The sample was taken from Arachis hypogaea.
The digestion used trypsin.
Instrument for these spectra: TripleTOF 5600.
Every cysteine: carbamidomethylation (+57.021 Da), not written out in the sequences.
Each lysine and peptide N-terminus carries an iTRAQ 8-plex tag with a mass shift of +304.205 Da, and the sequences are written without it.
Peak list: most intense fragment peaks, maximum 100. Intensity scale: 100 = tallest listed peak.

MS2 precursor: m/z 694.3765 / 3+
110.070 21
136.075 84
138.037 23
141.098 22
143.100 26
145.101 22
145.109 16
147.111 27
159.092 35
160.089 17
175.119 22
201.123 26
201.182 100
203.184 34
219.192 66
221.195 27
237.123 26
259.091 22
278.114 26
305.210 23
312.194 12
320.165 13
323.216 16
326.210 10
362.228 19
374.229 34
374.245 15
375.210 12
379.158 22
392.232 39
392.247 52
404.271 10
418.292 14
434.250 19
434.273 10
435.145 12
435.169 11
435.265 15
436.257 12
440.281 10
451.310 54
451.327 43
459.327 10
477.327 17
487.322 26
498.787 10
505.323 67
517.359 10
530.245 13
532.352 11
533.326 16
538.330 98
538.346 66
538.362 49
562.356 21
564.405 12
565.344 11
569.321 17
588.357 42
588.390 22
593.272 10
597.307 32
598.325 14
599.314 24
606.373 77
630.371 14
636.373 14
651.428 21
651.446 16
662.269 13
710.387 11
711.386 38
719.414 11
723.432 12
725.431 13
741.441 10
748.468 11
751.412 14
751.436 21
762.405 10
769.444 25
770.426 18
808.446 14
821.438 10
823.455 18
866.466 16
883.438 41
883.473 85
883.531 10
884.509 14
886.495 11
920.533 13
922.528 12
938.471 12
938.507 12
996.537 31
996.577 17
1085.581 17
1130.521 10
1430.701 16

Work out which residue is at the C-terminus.
Lysine, K.

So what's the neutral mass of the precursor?
2080.108 Da, obtained as 3 × (m/z − 1.00728).

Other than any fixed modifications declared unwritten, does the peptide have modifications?
None to report.

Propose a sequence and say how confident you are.
  SITYNLFDGDISK: 99%

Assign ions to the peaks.
m/z 136.08: imm Y
m/z 305.21: cleaved tag
m/z 379.16: int. TYN
m/z 392.25: b1
m/z 435.15: int. FDGD
m/z 451.31: y1
m/z 477.33: a2
m/z 487.32: b2-H2O
m/z 505.32: b2
m/z 538.35: y2
m/z 588.36: b3-H2O
m/z 606.37: b3
m/z 651.43: y3
m/z 741.44: a4
m/z 751.44: b4-H2O
m/z 769.44: b4
m/z 866.47: b5-NH3
m/z 883.47: b5
m/z 938.51: y6
m/z 996.58: b6
m/z 1085.58: y7
m/z 1430.70: b10

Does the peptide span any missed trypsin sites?
None were missed.

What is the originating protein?
Bet v I/Major latex protein domain-containing protein (Ahy_A07g031745, A0A445C4W0), residues 82 to 94.

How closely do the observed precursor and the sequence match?
Error -10.8 ppm vs. calculated m/z 694.3840.